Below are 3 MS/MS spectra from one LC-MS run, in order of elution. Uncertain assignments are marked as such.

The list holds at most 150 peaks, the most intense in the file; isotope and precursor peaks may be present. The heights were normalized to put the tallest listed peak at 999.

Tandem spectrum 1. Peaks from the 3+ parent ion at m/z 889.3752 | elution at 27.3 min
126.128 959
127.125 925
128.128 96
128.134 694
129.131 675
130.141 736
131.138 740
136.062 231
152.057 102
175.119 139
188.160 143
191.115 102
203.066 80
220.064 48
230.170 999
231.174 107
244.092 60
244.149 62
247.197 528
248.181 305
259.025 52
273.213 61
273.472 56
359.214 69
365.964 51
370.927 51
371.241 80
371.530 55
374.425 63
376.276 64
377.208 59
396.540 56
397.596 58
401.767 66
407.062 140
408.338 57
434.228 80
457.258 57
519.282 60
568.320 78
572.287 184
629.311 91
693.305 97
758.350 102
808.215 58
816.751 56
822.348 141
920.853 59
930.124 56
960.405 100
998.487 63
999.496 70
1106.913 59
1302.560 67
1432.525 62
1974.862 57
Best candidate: (tmt)-M(ox)GSDGESDQASATSSDEVQS(ph)PVR via the M+1 peak (likely, 75%); alternatively (tmt)-M(ox)GSDGESDQASATSS(ph)DEVQSPVR via the M+1 peak (unlikely, 5%)
Localization is not certain.
Neutral mass: 2665.104 Da (M+1 peak)
Peaks accounted for (first sequence):
y1	175.119
y3	371.241
b1	377.208
b2	434.228
b5	693.305
b6	822.348
y5-98	568.320
y9-98	998.487
y12-98^2+	629.311
b3-64	457.258
b4-64	572.287
b6-64	758.350
b8-64	960.405
whole tag	230.170
tag reporter	126.128
tag reporter	127.125
tag reporter	128.128
tag reporter	128.134
tag reporter	129.131
tag reporter	130.141
tag reporter	131.138
whole tag iso1	231.174
y9-98 iso1	999.496

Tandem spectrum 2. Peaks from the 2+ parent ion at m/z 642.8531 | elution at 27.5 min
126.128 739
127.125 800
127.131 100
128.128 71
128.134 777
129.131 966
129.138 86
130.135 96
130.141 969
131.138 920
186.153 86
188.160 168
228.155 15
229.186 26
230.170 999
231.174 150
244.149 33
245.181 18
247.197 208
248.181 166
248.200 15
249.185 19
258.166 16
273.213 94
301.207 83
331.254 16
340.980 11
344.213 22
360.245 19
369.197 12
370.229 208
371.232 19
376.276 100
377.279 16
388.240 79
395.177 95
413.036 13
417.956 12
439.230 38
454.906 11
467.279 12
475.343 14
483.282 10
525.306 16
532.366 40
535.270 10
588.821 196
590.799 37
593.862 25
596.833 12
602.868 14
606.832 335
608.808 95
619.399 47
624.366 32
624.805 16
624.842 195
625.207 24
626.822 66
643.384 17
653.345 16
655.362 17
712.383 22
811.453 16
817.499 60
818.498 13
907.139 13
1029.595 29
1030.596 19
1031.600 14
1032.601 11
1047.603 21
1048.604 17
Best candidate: (tmt)-AS(ph)PTSGVK(tmt) (probable, 95%)
Formula: C47[13C]8H96N11[15N]2O19P
Monoisotopic mass: 1283.6892 Da
Mass error: +1.9 ppm
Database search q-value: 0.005
Neutral mass: 1283.692 Da
Cleavage: one end was not made by the enzyme
Peaks accounted for:
y1	376.276
y2	475.343
y3	532.366
y4	619.399
y6	817.499
b1	301.207
b2-98	370.229
b3-98	467.279
b5-98	655.362
b6-98	712.383
b7-98	811.453
a1	273.213
p-98^2+	593.862
whole tag	230.170
tag reporter	126.128
tag reporter	127.125
tag reporter	127.131
tag reporter	128.128
tag reporter	128.134
tag reporter	129.131
tag reporter	129.138
tag reporter	130.135
tag reporter	130.141
tag reporter	131.138
whole tag iso1	231.174
b2-98 iso1	371.232
y1 iso1	377.279
y6 iso1	818.498

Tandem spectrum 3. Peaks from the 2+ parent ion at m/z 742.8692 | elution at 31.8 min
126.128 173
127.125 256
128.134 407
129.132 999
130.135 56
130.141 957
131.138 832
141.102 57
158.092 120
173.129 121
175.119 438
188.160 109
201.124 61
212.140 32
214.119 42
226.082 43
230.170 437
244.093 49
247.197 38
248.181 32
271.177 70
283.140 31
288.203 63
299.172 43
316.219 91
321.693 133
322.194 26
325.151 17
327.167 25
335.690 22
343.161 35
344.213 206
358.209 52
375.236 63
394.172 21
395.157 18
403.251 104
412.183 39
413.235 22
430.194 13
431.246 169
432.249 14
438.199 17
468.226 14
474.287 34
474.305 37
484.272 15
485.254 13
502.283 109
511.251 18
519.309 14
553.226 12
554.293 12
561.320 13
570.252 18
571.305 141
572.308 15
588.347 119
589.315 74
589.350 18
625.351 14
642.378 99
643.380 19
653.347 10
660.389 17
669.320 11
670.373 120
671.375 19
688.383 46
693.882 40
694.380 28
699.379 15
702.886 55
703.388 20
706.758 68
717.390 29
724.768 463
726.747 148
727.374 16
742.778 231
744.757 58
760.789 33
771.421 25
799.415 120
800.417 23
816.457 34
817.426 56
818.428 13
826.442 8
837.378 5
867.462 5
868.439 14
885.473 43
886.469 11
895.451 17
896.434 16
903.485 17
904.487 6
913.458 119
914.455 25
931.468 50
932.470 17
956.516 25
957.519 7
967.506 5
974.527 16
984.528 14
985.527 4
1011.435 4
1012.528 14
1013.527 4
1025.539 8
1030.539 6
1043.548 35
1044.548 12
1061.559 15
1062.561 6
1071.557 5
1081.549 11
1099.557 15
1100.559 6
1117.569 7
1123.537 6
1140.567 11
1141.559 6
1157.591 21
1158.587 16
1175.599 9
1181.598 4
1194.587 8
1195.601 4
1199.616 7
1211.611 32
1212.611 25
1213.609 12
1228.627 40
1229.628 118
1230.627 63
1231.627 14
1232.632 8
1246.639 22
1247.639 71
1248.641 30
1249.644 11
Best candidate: (tmt)-NSAS(ph)VENVSLR (confident, 99%)
Formula: C55[13C]4H103N17[15N]O24P
Monoisotopic mass: 1483.7235 Da
Mass error: +0.2 ppm
Neutral mass: 1483.724 Da
Cleavage: one end was not made by the enzyme
Peaks accounted for:
y1	175.119
y2	288.203
y3	375.236
y4	474.305
y5	588.347
y6	717.390
y7	816.457
b1	344.213
b2	431.246
b3	502.283
b7	1011.435
y1-17	158.092
y2-17	271.177
y3-17	358.209
y6-18	699.379
y8-98	885.473
y9-98	956.516
y10-98	1043.548
b2-18	413.235
b3-18	484.272
b3-17	485.254
b4-98	571.305
b5-98	670.373
b6-98	799.415
b7-98	913.458
b8-98	1012.528
b9-98	1099.557
a1	316.219
a2	403.251
a3	474.287
p-98^2+	693.882
internal SL-28	173.129
internal SL	201.124
internal NV	214.119
internal EN-18	226.082
internal EN	244.093
internal VEN-18	325.151
internal VEN	343.161
internal ENVS	430.194
whole tag	230.170
tag reporter	126.128
tag reporter	127.125
tag reporter	128.134
tag reporter	129.132
tag reporter	130.135
tag reporter	130.141
tag reporter	131.138
b2 iso1	432.249
b4-98 iso1	572.308
y5 iso1	589.350
b5-98 iso1	671.375
p-98^2+ iso1	694.380
b6-98 iso1	800.417
y8-98 iso1	886.469
b7-98 iso1	914.455
y9-98 iso1	957.519
b8-98 iso1	1013.527
y10-98 iso1	1044.548
b9-98 iso1	1100.559

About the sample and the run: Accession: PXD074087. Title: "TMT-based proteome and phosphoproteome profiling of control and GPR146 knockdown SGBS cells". Sample species: Homo sapiens. Sample conditions: strain: SGBS; material: preadipocyte cells; extract: TiO2-enriched phosphopeptides; multiplexed conditions: control and GPR146 knockdown, 3 replicates each. Proteolytic enzyme: trypsin. Fragmentation was carried out by HCD, with Orbitrap Fusion Lumos as the instrument.